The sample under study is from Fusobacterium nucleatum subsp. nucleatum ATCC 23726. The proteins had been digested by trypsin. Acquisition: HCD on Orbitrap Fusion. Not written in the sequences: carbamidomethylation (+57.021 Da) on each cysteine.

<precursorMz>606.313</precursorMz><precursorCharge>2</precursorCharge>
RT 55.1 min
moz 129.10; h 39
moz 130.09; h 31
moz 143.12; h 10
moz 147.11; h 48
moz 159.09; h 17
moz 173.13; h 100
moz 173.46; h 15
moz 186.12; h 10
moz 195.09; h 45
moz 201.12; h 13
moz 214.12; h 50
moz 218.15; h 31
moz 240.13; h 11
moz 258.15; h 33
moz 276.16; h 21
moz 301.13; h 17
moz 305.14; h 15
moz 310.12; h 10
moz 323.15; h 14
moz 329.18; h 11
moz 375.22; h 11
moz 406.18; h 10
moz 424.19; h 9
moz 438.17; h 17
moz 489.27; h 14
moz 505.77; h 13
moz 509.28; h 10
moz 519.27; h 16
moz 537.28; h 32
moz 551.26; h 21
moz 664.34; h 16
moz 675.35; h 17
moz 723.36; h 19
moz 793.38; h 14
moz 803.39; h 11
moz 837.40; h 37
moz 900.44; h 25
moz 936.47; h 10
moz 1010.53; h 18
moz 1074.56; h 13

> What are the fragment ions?
147.11: y1 +K, 276.16: y2 +E, 375.22: y3 +V, 489.27: y4 +N, 675.35: y5 +W, 1074.56: y9, 195.09: b2 +HG, 323.15: b3 +Q, 424.19: b4 +T, 537.28: b5 +I, 723.36: b6 +W, 837.40: b7 +N, 936.47: b8 +V, 129.10: y1-H2O, 130.09: y1-NH3, 258.15: y2-H2O, 305.14: b3-H2O, 406.18: b4-H2O, 519.27: b5-H2O, 509.28: a5, 186.12: internal NV-CO, 214.12: internal NV, 301.13: internal WN, 159.09: imm W

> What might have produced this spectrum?
HGQTIWNVEK 0.99

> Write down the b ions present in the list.
b2, b3, b4, b5, b6, b7 and b8.

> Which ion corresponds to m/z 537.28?
m/z 537.28 is due to b5, that is, the first 5 residues (HGQTI), charge 1+.

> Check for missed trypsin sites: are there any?
No missed cleavages.

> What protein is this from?
Phosphoglycerate mutase family protein (HMPREF0397_1362, D5RDS7), residues 8 to 17.